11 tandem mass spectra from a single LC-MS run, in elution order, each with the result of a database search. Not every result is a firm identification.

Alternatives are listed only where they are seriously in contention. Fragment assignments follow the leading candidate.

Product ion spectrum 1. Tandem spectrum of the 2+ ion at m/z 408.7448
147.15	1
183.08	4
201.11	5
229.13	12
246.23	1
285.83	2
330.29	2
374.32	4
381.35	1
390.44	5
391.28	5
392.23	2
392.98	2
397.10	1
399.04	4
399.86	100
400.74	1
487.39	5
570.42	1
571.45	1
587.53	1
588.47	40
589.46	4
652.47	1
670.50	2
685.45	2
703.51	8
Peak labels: 147.15: y1, 246.23: y2, 374.32: y3, 487.39: y4, 588.47: y5, 703.51: y6, 229.13: b2, 330.29: b3, 670.50: b6, 285.83: y5-H2O++, 685.45: y6-H2O, 652.47: b6-H2O, 201.11: a2, 399.86: precursor-H2O++, 589.46: y5 13C
First choice: LDTLQVK
Est. probability: 0.99
Next best: none found
Mods: none
Chemical formula: C36H65N9O12
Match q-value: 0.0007
Protein's organism: Butyrivibrio fibrisolvens

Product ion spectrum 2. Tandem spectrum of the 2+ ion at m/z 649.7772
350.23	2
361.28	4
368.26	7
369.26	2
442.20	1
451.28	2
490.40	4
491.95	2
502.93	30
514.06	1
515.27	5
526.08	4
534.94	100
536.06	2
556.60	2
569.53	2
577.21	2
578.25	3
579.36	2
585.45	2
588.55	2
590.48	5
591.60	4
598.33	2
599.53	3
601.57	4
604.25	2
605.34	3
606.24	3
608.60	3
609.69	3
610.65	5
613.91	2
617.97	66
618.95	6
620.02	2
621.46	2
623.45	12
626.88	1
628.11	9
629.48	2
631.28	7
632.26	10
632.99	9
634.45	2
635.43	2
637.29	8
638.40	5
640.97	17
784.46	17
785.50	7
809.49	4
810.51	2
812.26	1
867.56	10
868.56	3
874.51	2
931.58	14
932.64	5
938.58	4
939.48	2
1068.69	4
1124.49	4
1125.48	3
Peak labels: 361.28: y3, 490.40: y4, 637.29: y5, 784.46: y6, 931.58: y7, 1068.69: y8, 534.94: y8++, 599.53: y9++, 368.26: b3, 515.27: b4, 809.49: b6, 938.58: b7, 1124.49: b9, 350.23: b3-H2O, 640.97: precursor-H2O++, 369.26: b3 13C, 785.50: y6 13C, 810.51: b6 13C, 932.64: y7 13C, 939.48: b7 13C, 1125.48: b9 13C
First choice: TEHM[+15.9949]FFEADR
Est. probability: 0.99
Next best: none found
Mods: oxidation on M4
Chemical formula: C56H79N15O19S
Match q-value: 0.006
Protein's organism: Butyrivibrio fibrisolvens

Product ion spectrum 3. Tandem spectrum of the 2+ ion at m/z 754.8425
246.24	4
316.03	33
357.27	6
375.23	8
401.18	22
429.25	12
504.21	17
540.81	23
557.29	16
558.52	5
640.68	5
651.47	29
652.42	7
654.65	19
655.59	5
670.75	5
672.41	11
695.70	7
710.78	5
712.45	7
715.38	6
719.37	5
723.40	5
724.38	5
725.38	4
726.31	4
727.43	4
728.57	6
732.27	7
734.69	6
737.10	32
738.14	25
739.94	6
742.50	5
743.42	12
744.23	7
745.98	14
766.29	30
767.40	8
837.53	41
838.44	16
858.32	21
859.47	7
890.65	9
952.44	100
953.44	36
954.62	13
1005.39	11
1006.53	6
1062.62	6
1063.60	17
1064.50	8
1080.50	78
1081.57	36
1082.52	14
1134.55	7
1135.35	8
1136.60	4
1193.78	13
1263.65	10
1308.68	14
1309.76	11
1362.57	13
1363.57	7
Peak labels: 246.24: y2, 375.23: y3, 504.21: y4, 651.47: y5, 766.29: y6, 837.53: y7, 952.44: y8, 1080.50: y9, 540.81: y9++, 1193.78: y10, 1308.68: y11, 719.37: y12++, 316.03: b3, 429.25: b4, 557.29: b5, 672.41: b6, 743.42: b7, 858.32: b8, 1005.39: b9, 1134.55: b10, 1263.65: b11, 1362.57: b12, 357.27: y3-H2O, 1062.62: y9-H2O, 1063.60: y9-NH3, 401.18: a4, 715.38: a7, 745.98: precursor-H2O++, 652.42: y5 13C, 744.23: b7 13C, 767.40: y6 13C, 838.44: y7 13C, 859.47: b8 13C, 953.44: y8 13C, 1006.53: b9 13C, 1064.50: y9-NH3 13C, 1081.57: y9 13C, 1309.76: y11 13C, 1363.57: b12 13C
First choice: AEDIQDADFEEVK
Est. probability: 0.99
Next best: none found
Mods: none
Chemical formula: C64H97N15O27
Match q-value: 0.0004
Protein's organism: Xylanibacter ruminicola

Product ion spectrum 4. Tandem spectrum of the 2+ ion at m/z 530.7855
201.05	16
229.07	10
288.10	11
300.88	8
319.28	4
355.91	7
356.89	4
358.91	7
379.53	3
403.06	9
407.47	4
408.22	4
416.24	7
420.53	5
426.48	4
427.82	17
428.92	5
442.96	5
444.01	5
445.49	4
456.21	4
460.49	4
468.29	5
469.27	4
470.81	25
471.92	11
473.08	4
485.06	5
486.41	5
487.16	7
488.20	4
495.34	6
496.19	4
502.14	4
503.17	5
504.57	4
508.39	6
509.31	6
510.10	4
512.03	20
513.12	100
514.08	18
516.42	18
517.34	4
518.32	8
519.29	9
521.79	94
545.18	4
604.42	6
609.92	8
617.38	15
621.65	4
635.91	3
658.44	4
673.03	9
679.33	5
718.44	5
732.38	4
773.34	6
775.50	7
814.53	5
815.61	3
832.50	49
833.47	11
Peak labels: 288.10: y2, 403.06: y3, 516.42: y4, 617.38: y5, 718.44: y6, 775.50: y7, 832.50: y8, 229.07: b2, 545.18: b6, 658.44: b7, 773.34: b8, 814.53: y8-H2O, 201.05: a2, 521.79: precursor-H2O++, 815.61: y8-H2O 13C, 833.47: y8 13C
First choice: DLGGTTIDLR
Est. probability: 0.99
Next best: none found
Mods: none
Chemical formula: C44H77N13O17
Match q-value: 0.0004
Protein's organism: Butyrivibrio fibrisolvens

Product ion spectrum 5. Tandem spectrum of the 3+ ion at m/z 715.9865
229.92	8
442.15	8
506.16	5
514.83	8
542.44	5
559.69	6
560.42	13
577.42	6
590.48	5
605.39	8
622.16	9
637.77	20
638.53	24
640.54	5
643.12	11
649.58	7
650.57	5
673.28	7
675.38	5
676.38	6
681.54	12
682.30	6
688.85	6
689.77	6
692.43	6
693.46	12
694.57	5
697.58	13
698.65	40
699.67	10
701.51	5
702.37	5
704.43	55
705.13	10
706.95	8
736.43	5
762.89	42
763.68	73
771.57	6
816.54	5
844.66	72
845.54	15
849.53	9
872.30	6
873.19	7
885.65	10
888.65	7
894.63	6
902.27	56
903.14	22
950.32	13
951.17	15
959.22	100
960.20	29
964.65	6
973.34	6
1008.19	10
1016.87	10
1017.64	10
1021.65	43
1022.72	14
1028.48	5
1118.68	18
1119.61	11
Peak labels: 736.43: y6, 849.53: y7, 964.65: y8, 1021.65: y9, 1118.68: y10, 559.69: y10++, 637.77: y11++, 762.89: y13++, 844.66: y14++, 902.27: y15++, 959.22: y16++, 1016.87: y17++, 622.16: b5, 872.30: b7, 1028.48: b8, 514.83: b8++, 649.58: b11++, 442.15: b4-NH3, 1022.72: y9 13C, 1119.61: y10 13C
First choice: NDNDYSYRPGDIFNVNDK
Est. probability: 0.99
Next best: none found
Mods: none
Chemical formula: C92H132N26O34
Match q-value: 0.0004
Protein's organism: Butyrivibrio fibrisolvens

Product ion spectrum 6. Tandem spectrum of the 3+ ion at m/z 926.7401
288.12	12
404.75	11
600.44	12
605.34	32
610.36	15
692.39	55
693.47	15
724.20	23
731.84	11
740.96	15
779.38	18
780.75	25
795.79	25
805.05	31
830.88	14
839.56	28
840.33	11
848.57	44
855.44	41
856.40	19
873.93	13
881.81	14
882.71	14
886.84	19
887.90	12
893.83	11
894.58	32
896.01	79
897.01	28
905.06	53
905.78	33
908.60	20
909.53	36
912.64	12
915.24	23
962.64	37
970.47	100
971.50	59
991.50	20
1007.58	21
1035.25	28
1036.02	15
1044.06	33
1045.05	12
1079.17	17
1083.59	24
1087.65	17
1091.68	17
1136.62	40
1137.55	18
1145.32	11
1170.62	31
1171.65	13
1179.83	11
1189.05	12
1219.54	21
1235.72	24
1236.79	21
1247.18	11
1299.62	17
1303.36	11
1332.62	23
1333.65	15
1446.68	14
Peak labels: 288.12: y2, 605.34: y5, 692.39: y6, 855.44: y7, 970.47: y8, 1083.59: y9, 1170.62: y10, 1299.62: y11, 1446.68: y12, 724.20: y12++, 780.75: y13++, 894.58: y15++, 991.50: b8, 1219.54: b10, 610.36: b10++, 1332.62: b11, 805.05: b13++, 848.57: b14++, 905.06: b15++, 962.64: b16++, 1044.06: b17++, 1087.65: b18++, 1145.32: b19++, 839.56: b14-H2O++, 896.01: b15-H2O++, 693.47: y6 13C, 856.40: y7 13C, 971.50: y8 13C, 1171.65: y10 13C, 1333.65: b11 13C
First choice: VM[+15.9949]REDNTEVEIM[+15.9949]ESIDYSDSDLR
Est. probability: 0.99
Next best: none found
Mods: oxidation on M2 and oxidation on M12
Chemical formula: C112H180N30O48S2
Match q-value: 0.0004
Protein's organism: Butyrivibrio fibrisolvens

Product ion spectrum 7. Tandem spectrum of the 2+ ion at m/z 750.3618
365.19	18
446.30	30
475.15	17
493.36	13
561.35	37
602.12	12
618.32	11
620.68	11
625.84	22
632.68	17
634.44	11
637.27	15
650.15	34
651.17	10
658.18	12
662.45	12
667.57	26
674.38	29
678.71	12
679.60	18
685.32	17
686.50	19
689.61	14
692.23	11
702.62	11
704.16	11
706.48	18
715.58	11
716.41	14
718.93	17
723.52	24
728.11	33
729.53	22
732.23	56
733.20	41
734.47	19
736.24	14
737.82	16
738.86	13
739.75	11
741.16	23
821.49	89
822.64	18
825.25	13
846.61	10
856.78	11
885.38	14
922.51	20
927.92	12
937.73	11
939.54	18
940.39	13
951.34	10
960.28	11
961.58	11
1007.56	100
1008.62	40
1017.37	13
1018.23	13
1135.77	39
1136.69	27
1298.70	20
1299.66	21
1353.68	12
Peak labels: 446.30: y4, 561.35: y5, 674.38: y6, 821.49: y7, 1007.56: y8, 1135.77: y9, 1298.70: y10, 650.15: y10++, 365.19: b3, 493.36: b4, 939.54: b7, 1353.68: b11, 475.15: b4-H2O, 922.51: b7-NH3, 822.64: y7 13C, 940.39: b7 13C, 1008.62: y8 13C, 1136.69: y9 13C
First choice: NSYQWFLDEGLK
Est. probability: 0.99
Next best: none found
Mods: none
Chemical formula: C70H98N16O21
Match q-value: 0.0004

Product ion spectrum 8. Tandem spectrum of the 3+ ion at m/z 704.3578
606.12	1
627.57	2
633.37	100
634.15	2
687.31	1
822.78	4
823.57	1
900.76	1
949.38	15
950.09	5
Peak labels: 822.78: y15++, 949.38: y18++, 633.37: y18+++
First choice: DVPGVGDEALKDLDENGVIR
Est. probability: 0.60
Next best: none found

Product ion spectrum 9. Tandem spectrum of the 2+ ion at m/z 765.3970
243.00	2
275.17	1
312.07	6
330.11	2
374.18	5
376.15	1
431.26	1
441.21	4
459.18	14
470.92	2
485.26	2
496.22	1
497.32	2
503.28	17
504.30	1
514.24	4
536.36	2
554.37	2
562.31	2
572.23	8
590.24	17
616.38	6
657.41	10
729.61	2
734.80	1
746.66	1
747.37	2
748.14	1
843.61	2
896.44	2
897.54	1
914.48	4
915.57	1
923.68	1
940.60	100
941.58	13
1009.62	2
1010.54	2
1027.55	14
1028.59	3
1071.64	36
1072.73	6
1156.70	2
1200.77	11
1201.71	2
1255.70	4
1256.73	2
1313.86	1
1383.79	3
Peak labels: 374.18: y3, 503.28: y4, 616.38: y5, 843.61: y7, 940.60: y8, 1071.64: y9, 536.36: y9++, 1200.77: y10, 657.41: y11++, 459.18: b4, 590.24: b5, 914.48: b8, 1027.55: b9, 1156.70: b10, 1255.70: b11, 1383.79: b12, 485.26: y4-H2O, 312.07: b3-H2O, 441.21: b4-H2O, 572.23: b5-H2O, 504.30: y4 13C, 915.57: b8 13C, 941.58: y8 13C, 1028.59: b9 13C, 1072.73: y9 13C, 1201.71: y10 13C, 1256.73: b11 13C
First choice: DTLEMPNLIEVQK
Est. probability: 0.99
Next best: none found
Mods: none
Chemical formula: C66H112N16O23S
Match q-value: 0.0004
Protein's organism: Butyrivibrio fibrisolvens

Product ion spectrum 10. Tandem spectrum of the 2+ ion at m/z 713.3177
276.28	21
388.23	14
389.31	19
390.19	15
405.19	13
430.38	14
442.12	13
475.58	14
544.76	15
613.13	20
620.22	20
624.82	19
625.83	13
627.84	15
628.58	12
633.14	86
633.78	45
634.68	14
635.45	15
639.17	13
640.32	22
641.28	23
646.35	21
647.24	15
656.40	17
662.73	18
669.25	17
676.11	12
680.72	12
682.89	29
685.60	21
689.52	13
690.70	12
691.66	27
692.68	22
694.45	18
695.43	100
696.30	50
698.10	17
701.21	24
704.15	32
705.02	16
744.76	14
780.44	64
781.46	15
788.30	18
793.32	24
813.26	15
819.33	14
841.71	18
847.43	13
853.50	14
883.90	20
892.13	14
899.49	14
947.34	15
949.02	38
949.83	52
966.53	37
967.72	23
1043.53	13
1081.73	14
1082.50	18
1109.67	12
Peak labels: 276.28: y2, 389.31: y3, 780.44: y6, 966.53: y7, 646.35: b6, 793.32: b7, 442.12: b5-H2O, 704.15: precursor-H2O++, 781.46: y6 13C, 967.72: y7 13C
First choice: AGDTDWFDEITR
Est. probability: 0.99
Next best: none found
Mods: none
Chemical formula: C62H88N16O23
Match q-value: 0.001

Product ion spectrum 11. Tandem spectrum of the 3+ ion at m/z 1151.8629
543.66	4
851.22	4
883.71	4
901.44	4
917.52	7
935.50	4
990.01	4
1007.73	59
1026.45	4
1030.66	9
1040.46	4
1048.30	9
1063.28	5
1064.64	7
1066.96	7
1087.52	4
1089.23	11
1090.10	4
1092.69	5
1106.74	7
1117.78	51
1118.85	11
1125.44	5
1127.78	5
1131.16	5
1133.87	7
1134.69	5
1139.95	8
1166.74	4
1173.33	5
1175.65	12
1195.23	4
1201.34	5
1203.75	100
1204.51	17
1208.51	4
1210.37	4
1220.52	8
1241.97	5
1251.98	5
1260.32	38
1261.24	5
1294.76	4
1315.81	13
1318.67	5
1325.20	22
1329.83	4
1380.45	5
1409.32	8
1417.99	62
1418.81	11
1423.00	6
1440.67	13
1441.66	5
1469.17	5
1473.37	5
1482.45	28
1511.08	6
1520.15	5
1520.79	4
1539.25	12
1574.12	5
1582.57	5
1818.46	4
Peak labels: 1064.64: y9, 851.22: y15++, 1007.73: y18++, 1089.23: y19++, 1117.78: y20++, 1203.75: y22++, 1260.32: y23++, 1417.99: y26++, 1482.45: y27++, 935.50: b8, 1048.30: b9, 1220.52: b11, 1440.67: b13, 1315.81: y24-H2O++, 1030.66: b9-H2O, 1087.52: b10-H2O, 1441.66: b13 13C
First choice: FTELEGEELGDGYPTDLASTTYFFNHDISGK
Est. probability: 0.90
Next best: none found
Mods: none
Chemical formula: C155H221N35O55
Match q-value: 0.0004
Protein's organism: Butyrivibrio fibrisolvens

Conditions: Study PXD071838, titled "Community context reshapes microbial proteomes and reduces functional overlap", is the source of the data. Seven gut bacterial species were grown in YCFA medium with wheat straw fiber or fructose as single cultures, pairwise cultures and four-member consortia to test how community partners reshape each species' proteome. Cell pellets and culture supernatants were profiled by GeLC-MS/MS or fractionated shotgun proteomics. Pellets sonicated, supernatant proteins enriched with StrataClean beads; SDS-PAGE lanes cut and in-gel digested (pairwise pellets: S-Trap plus basic pH RP fractionation). C18 nanoLC 100 min gradient, CID on LTQ Orbitrap, Orbitrap Velos Pro or Orbitrap Elite. Proteolysis was carried out with trypsin. Ions fragmented via CID. The fragment scans are low resolution (about ±0.5 m/z).